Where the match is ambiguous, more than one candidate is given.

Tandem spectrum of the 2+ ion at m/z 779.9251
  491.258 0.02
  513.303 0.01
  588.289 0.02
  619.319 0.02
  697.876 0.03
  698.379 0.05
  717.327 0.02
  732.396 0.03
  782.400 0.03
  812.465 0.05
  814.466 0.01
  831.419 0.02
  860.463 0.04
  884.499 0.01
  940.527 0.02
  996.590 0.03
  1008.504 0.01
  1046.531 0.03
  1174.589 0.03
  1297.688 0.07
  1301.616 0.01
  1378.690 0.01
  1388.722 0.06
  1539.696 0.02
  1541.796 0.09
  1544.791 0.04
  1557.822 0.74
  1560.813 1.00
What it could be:
- GIK[hydroxyisobutyryl]QWQIQSQTR - uncertain
Precursor neutral mass: 1557.836 Da
Annotation: y4 (491.26), y5 (619.32), y6 (732.40), y7 (860.46), y8 (1046.53), y9 (1174.59), y10 (1388.72), b4 (513.30), b7 (940.53)

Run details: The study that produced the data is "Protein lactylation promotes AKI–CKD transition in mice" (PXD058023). Source organism: Mus musculus. The sample: material: kidney. Enzymatic digestion was performed using trypsin. MS instrument: timsTOF Pro. The software merged each recognised isotope cluster into one peak at charge 1.